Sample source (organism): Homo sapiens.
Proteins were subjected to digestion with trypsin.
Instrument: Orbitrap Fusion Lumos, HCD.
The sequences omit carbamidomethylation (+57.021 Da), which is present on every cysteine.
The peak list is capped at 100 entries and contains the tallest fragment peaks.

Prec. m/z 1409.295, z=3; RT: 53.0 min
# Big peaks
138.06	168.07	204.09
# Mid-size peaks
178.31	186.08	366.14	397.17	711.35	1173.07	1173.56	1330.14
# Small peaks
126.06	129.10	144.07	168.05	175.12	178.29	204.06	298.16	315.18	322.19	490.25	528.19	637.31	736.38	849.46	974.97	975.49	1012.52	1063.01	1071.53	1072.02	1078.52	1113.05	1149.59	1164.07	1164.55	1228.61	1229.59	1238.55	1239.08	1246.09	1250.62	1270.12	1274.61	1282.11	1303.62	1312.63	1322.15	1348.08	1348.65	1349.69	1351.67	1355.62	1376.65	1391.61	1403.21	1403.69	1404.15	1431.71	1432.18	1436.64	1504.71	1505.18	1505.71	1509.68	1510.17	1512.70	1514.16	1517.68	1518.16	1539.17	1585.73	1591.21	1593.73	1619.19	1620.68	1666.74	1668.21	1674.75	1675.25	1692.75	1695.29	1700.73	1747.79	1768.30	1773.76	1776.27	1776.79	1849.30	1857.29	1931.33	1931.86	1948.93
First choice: WKPPSDPNGNITHYLVFWER carrying about 1769 Da of N-glycan of unsettled composition, taking the precursor as the M+1 isotope peak
Estimated probability: 0.90
Measured neutral mass: 4224.863 Da
Annotation:
mz,ion
138.06,ox HexNAc fragment
204.09,ox HexNAc
168.07,ox HexNAc-2H2O
366.14,ox HexHexNAc
186.08,ox HexNAc-H2O
397.17,int PPSD
1330.14,Y1^2
711.35,b6
1593.73,Y4^2
1675.25,Y5^2 isotope
1071.53,y18^2
144.07,ox HexNAc fragment
1228.61,Y0^2
1431.71,Y2^2
1512.70,Y3^2
298.16,b2-17
637.31,y4
1250.62,y9
175.12,y1
849.46,y6
1674.75,Y5^2
1948.93,b17-18
528.19,ox Hex2HexNAc
1063.01,y18-17^2
974.97,b17-18^2
975.49,b17-17^2
736.38,y5
490.25,y3
1149.59,y8
1012.52,y7
315.18,b2
1504.71,Y2+Fuc^2